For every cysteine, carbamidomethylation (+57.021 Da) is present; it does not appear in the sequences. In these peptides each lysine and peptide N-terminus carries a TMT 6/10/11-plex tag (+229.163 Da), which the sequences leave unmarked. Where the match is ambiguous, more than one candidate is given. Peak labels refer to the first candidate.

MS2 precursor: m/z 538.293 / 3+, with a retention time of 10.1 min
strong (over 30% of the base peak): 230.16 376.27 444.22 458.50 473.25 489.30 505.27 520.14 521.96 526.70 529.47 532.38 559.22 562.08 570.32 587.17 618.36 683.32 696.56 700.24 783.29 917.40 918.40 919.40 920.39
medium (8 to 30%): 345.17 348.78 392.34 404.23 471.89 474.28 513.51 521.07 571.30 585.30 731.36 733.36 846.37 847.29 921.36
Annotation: [(348.78, "y6 2+ or y9 3+"), (392.34, "y7 2+"), (444.22, "y4"), (532.38, "precursor-H2O 3+"), (559.22, "y5"), (570.32, "b3"), (585.30, "b8 2+"), (683.32, "b4"), (783.29, "y7"), (917.40, "b6")]
Rank 1: EPNLFSHDAVVR 99%
Modified residues: only the fixed ones | Chemical formula: C69[13C]4H114N19[15N]O21 | Measured neutral mass: 1611.857 Da

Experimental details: The sample derives from Homo sapiens. enzyme=trypsin. Fragmented by CID. Expect fragment mass errors of up to 0.5 m/z.